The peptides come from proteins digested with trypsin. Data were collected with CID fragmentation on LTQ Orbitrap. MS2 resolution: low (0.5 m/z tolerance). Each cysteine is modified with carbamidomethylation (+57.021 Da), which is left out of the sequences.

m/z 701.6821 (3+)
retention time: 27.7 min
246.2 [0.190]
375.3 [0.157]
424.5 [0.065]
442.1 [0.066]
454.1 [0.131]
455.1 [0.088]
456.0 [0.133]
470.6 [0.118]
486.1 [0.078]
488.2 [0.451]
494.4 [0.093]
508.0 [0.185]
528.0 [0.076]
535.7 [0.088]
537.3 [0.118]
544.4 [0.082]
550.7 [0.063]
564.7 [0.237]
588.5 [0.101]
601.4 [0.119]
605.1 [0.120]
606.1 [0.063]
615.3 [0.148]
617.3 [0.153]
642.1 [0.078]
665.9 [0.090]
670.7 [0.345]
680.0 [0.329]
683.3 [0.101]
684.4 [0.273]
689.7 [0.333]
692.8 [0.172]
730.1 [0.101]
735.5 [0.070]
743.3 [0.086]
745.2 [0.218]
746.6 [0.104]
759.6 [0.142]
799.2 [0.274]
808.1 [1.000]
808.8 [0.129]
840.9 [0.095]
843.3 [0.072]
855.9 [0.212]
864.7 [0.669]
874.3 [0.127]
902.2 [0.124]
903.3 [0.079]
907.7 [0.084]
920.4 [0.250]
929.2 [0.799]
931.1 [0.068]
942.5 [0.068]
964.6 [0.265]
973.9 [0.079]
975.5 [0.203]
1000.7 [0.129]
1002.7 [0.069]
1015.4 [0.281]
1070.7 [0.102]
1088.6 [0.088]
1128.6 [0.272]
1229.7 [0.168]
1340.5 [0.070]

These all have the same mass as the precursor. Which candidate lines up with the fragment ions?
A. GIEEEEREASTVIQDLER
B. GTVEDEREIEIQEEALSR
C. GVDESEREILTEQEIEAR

Answer: C

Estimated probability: 99%
Interpreted peaks: 246.2 is y2, 375.3 is y3, 488.2 is b5 or y4, 564.7 is b10²⁺, 601.4 is y10²⁺, 615.3 is b11²⁺, 617.3 is y5 or b6, 665.9 is y11²⁺, 680.0 is b12²⁺, 808.1 is b14²⁺ or y13²⁺, 864.7 is b15²⁺, 907.7 is y15-H2O²⁺, 929.2 is b16²⁺, 973.9 is y16²⁺, 975.5 is y8, 1088.6 is y9, 1128.6 is b10, 1229.7 is b11